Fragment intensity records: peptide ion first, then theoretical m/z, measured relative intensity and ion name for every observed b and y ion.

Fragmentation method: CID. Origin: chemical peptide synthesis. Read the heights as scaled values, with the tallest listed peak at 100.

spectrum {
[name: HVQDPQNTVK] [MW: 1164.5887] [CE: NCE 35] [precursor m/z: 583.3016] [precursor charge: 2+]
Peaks
237.135 / 42.1 "b2" | 246.181 / 3.4 "y2" | 289.140 / 0.4 "b5 2+" | 295.169 / 0.5 "y5 2+" |
347.229 / 15.7 "y3" | 353.169 / 1.8 "b6 2+" | 365.193 / 2.8 "b3" | 410.191 / 0.9 "b7 2+" |
460.715 / 16.0 "b8 2+" | 465.238 / 1.6 "y8 2+" | 480.220 / 87.8 "b4" | 510.249 / 6.3 "b9 2+" |
514.772 / 12.0 "y9 2+" | 589.330 / 2.5 "y5" | 686.383 / 100.0 "y6" | 705.331 / 8.8 "b6" |
801.410 / 27.4 "y7" | 819.374 / 4.6 "b7" | 920.422 / 7.2 "b8" | 929.469 / 66.7 "y8" |
1019.490 / 13.4 "b9" | 1028.537 / 19.0 "y9"
}

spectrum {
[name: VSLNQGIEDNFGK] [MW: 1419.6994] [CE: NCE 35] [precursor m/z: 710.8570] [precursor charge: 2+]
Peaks
204.134 / 2.0 "y2" | 300.192 / 1.5 "b3" | 351.203 / 9.5 "y3" | 355.161 / 0.2 "y6 2+" |
414.235 / 6.7 "b4" | 440.214 / 0.4 "y8 2+" | 465.246 / 21.9 "y4" | 504.243 / 4.4 "y9 2+" |
542.293 / 14.7 "b5" | 561.265 / 15.0 "y10 2+" | 580.273 / 26.7 "y5" | 599.315 / 3.0 "b6" |
617.807 / 41.1 "y11 2+" | 661.323 / 17.5 "y12 2+" | 709.315 / 0.1 "y6" | 712.399 / 0.1 "b7" |
822.399 / 16.9 "y7" | 841.441 / 4.6 "b8" | 879.421 / 100.0 "y8" | 956.468 / 7.9 "b9" |
1007.479 / 24.0 "y9" | 1070.511 / 3.9 "b10" | 1121.522 / 36.2 "y10" | 1217.580 / 8.7 "b11" |
1234.606 / 5.6 "y11" | 1274.601 / 2.4 "b12" | 1321.638 / 2.0 "y12"
}

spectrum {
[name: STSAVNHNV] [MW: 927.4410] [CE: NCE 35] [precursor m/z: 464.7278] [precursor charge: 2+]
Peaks
189.087 / 11.2 "b2" | 232.129 / 4.5 "y2" | 242.119 / 3.0 "y4 2+" | 276.119 / 5.5 "b3" |
327.172 / 2.5 "y6 2+" | 347.156 / 10.4 "b4" | 349.167 / 1.6 "b7 2+" | 369.188 / 9.6 "y3" |
370.688 / 9.3 "y7 2+" | 406.188 / 48.6 "b8 2+" | 421.212 / 12.0 "y8 2+" | 446.225 / 100.0 "b5" |
483.231 / 72.2 "y4" | 560.267 / 1.4 "b6" | 582.299 / 32.9 "y5" | 653.337 / 36.5 "y6" |
697.326 / 8.6 "b7" | 740.369 / 33.6 "y7" | 811.369 / 9.2 "b8" | 841.416 / 4.1 "y8"
}

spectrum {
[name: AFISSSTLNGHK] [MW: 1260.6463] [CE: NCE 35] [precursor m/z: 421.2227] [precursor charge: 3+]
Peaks
142.589 / 0.1 "y2 2+" | 147.113 / 0.4 "y1" | 171.100 / 0.1 "y3 2+" | 219.113 / 47.4 "b2" |
228.122 / 0.1 "y4 2+" | 284.664 / 0.4 "y5 2+" | 332.197 / 9.7 "b3" | 335.188 / 0.8 "y6 2+" |
341.193 / 0.5 "y3" | 378.704 / 1.3 "y7 2+" | 422.220 / 0.5 "y8 2+" | 455.236 / 1.6 "y4" |
465.736 / 66.3 "y9 2+" | 506.261 / 0.1 "b5" | 522.278 / 100.0 "y10 2+" | 558.278 / 0.3 "b11 2+" |
568.320 / 1.3 "y5" | 593.293 / 0.1 "b6" | 595.812 / 25.4 "y11 2+" | 669.368 / 1.2 "y6" |
694.341 / 0.2 "b7" | 756.400 / 0.9 "y7" | 807.425 / 0.1 "b8" | 843.432 / 1.3 "y8" |
930.464 / 0.5 "y9"
}

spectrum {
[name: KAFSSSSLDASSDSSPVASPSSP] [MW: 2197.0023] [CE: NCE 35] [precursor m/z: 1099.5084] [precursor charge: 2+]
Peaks
347.208 / 1.9 "b3" | 387.187 / 42.2 "y4" | 434.240 / 2.3 "b4" | 474.219 / 38.5 "y5" |
521.272 / 4.0 "b5" | 541.262 / 0.3 "b11 2+" | 545.257 / 8.9 "y6" | 608.304 / 15.3 "b6" |
642.291 / 1.2 "b13 2+" | 644.325 / 5.2 "y7" | 695.336 / 8.7 "b7" | 729.323 / 1.2 "b15 2+" |
741.378 / 62.5 "y8" | 808.420 / 31.7 "b8" | 827.384 / 4.3 "b17 2+" | 828.410 / 18.1 "y9" |
862.902 / 6.2 "b18 2+" | 906.418 / 28.9 "b19 2+" | 915.442 / 17.7 "y10" | 923.447 / 37.8 "b9" |
954.945 / 7.7 "b20 2+" | 994.484 / 51.9 "b10" | 998.461 / 28.3 "b21 2+" | 1030.469 / 7.3 "y11" |
1041.977 / 100.0 "b22 2+" | 1081.516 / 61.6 "b11" | 1117.501 / 10.1 "y12" | 1168.548 / 15.7 "b12" |
1204.533 / 23.5 "y13" | 1275.570 / 21.3 "y14" | 1283.575 / 27.1 "b13" | 1370.607 / 20.7 "b14" |
1390.597 / 13.1 "y15" | 1457.639 / 83.3 "b15" | 1503.681 / 3.6 "y16" | 1554.692 / 2.7 "b16" |
1590.713 / 4.4 "y17" | 1653.760 / 50.5 "b17" | 1677.745 / 3.0 "y18" | 1724.797 / 74.1 "b18" |
1764.777 / 0.9 "y19" | 1811.829 / 90.1 "b19" | 1851.809 / 2.8 "y20" | 1995.914 / 0.5 "b21" |
1998.877 / 1.6 "y21"
}